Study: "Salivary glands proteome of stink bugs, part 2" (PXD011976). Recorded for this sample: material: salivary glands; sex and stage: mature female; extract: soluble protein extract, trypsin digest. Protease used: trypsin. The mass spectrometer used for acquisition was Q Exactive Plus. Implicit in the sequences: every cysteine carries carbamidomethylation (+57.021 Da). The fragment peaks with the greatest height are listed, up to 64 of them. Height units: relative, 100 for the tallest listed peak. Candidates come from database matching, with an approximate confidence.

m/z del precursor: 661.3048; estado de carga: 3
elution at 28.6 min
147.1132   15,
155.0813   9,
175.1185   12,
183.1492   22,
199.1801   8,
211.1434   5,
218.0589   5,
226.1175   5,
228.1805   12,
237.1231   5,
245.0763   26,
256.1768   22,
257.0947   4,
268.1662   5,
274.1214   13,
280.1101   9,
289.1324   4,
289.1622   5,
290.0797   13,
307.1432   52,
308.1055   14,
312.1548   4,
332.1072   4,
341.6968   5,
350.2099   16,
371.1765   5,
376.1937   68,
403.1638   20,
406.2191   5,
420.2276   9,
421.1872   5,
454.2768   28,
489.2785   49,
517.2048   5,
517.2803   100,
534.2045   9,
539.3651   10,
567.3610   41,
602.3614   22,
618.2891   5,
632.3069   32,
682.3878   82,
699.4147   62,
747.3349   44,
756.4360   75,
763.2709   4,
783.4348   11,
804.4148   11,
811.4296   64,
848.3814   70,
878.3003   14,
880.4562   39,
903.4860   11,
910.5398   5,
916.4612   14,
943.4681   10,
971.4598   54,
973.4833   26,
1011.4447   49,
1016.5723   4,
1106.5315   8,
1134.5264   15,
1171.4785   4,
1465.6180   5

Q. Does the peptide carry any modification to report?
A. The answer is no.

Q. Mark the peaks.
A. 147.1132 y1+, 183.1492 int PI-CO, 211.1434 int PI, 228.1805 a2+, 245.0763 int DE, 256.1768 b2+, 274.1214 int IC, 289.1324 y2-H2O+, 290.0797 int EC, 307.1432 y2+, 332.1072 int TDD, 341.6968 b6++, 371.1765 int PIC, 406.2191 b7++, 420.2276 y3+, 454.2768 b4+, 517.2803 y4+, 539.3651 a5+, 567.3610 b5+, 618.2891 b10++, 632.3069 y5+, 682.3878 b6+, 747.3349 y6+, 783.4348 a7+, 811.4296 b7+, 848.3814 y7+, 943.4681 a8+, 971.4598 b8+, 1011.4447 y8+, 1106.5315 a9+, 1134.5264 b9+, 1171.4785 y9+, 1465.6180 b12+

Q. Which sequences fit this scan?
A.
#1 RVPTIDECYTDDPICK (confidence 99%)

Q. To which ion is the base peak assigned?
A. m/z 517.2803: y4+, the last 4 residues (PICK), charge 1+.

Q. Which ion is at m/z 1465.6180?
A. Ion b12+ is the peak at m/z 1465.6180: the first 12 residues (RVPTIDECYTDD), charge 1+.

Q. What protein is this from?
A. NADH dehydrogenase [ubiquinone] 1 beta subcomplex subunit 10 (NEZAVI_LOCUS9912, A0A9P0MRR2), residues 51 to 66.

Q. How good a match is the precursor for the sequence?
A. Theory gives m/z 661.3046; the error is then +0.2 ppm.